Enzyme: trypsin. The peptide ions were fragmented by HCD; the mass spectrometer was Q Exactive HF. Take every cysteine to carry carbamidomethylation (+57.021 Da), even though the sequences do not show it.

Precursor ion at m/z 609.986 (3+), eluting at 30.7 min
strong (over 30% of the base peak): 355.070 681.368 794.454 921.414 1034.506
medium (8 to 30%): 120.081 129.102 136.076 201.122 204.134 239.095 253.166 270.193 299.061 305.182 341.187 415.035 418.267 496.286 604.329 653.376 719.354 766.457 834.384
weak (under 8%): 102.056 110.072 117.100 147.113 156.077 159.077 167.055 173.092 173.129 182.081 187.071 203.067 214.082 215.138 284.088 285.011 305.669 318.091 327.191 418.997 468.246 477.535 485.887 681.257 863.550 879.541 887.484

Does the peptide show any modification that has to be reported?
No modifications to list.

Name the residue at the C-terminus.
Lysine, K.

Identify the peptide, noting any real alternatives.
IRPENAILSDDGEITGK, probability 99%

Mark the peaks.
102.056 [imm E] | 129.102 [y1-18] | 147.113 [y1] | 159.077 [internal-TG] | 187.071 [internal-GE] | 201.122 [y4-17^2+] | 203.067 [internal-SD] | 204.134 [y2] | 215.138 [internal-IT] | 253.166 [b2-17] | 270.193 [b2] | 305.182 [y3] | 305.669 [b5^2+] | 318.091 [internal-SDD] | 341.187 [b6^2+] | 418.267 [y4] | 496.286 [b4] | 604.329 [y6] | 653.376 [a6] | 681.368 [b6] | 719.354 [y7] | 766.457 [a7] | 794.454 [b7] | 834.384 [y8] | 921.414 [y9] | 1034.506 [y10]

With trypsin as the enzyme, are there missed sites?
No missed sites.

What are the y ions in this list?
y1, y2, y3, y4, y6, y7, y8, y9 and y10.

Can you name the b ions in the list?
b2, b4, b5, b6 and b7.

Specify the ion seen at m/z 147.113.
m/z 147.113 is identified as y1, representing the last residue (K), charge 1+.